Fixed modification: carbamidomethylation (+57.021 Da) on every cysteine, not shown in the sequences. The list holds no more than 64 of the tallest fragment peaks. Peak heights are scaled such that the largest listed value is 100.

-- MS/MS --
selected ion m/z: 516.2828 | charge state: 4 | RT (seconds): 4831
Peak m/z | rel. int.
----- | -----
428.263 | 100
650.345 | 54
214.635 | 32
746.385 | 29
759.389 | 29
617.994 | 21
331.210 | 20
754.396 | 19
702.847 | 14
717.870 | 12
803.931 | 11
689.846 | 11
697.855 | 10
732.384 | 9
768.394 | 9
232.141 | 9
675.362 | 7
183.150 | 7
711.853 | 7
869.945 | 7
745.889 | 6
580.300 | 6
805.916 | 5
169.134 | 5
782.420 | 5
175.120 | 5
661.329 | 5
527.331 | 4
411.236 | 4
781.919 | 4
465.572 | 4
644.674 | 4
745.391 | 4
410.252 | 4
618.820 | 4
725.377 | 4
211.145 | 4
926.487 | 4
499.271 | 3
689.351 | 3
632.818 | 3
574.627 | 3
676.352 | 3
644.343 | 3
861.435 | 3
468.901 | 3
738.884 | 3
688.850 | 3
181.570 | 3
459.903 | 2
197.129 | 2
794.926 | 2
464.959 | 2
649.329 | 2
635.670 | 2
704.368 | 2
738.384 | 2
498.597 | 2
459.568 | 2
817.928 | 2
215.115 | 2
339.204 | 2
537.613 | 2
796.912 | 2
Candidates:
1. LPLQDVY[Phospho]KIGGIGTVPVGR	near certain
Modified residues: phosphorylation on Y7
Chemical formula: C91H153N24O28P
Intensity explained: 64%
Cleavages seen: 12 of 18
From protein: Elongation factor 1-alpha (TEF1, P02994)
Taxon: Saccharomyces cerevisiae
Neutral mass: 2061.102 Da
Stretches of unproven order: V6-G11, I12-G13
Fragment assignments: 169.134 is int. VP-CO; 175.120 is y1; 183.150 is a2; 197.129 is int. VP; 211.145 is b2; 214.635 is y4++; 215.115 is y2-NH3; 232.141 is y2; 331.210 is y3; 339.204 is int. PLQ; 410.252 is y4-H2O; 411.236 is y4-NH3; 428.263 is y4; 499.271 is y14+++; 527.331 is y5; 537.613 is y15+++; 580.300 is y16+++; 617.994 is y17+++; 632.818 is b11++; 650.345 is y18+++; 717.870 is b13++; 759.389 is b14-H2O++; 768.394 is b14++; 796.912 is y15-H2O++; 805.916 is y15++; 817.928 is b15++; 861.435 is y16-NH3++; 869.945 is y16++; 926.487 is y17++

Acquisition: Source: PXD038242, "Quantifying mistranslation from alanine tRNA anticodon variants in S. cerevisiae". The specimen is from Saccharomyces cerevisiae. Recorded for this sample: material: cells; medium: medium lacking leucine and uracil. Proteins were cut into peptides with trypsin. Note that the data were acquired on Orbitrap Eclipse with HCD fragmentation.